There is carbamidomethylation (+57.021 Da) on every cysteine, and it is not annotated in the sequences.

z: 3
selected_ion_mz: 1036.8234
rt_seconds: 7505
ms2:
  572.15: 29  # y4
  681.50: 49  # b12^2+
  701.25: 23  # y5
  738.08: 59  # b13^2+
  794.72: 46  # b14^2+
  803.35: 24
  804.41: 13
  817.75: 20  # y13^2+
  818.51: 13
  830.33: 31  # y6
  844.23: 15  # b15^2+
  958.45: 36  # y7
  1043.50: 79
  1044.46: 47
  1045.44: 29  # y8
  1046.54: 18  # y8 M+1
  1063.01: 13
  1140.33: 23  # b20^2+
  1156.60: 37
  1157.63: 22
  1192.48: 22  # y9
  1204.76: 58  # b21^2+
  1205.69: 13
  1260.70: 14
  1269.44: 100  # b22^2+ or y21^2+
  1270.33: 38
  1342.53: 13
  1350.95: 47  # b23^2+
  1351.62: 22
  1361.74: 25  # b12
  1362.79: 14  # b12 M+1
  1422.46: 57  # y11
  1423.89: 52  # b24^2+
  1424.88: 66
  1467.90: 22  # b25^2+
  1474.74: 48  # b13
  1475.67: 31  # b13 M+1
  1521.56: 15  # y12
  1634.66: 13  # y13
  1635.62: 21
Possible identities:
  LIQESDAVRYDAILVDDFSQEEYM[Oxidation]SR, 99%
Chemical formula: C134H206N34O49S
Theoretical neutral mass: 3107.4394 Da
Mass error: +2.9 ppm
Intensity explained: 67%
Cleavages seen: 13 of 25
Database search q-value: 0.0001
From protein: Acyl-coenzyme A dehydrogenase (B9G79_08260, A0A1Z3N7Y6)
Position in protein: 789-814
Organism: Bdellovibrio bacteriovorus
Measured neutral mass: 3107.448 Da
Residues whose order the peaks leave open: L1-A12

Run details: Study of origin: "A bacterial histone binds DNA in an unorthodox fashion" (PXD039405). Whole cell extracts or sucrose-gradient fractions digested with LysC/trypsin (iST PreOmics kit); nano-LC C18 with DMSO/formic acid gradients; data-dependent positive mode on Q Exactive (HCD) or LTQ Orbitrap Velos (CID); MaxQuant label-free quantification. Sample details: organism: Bdellovibrio bacteriovorus; material: cells; extract: sucrose gradient top fraction (soluble cytosolic proteins); method: LTQ Orbitrap Velos, CID, 120 min stepped gradient. Enzyme used for proteolysis: trypsin. These are CID spectra. Low-resolution MS/MS; allow 0.5 m/z on fragment masses.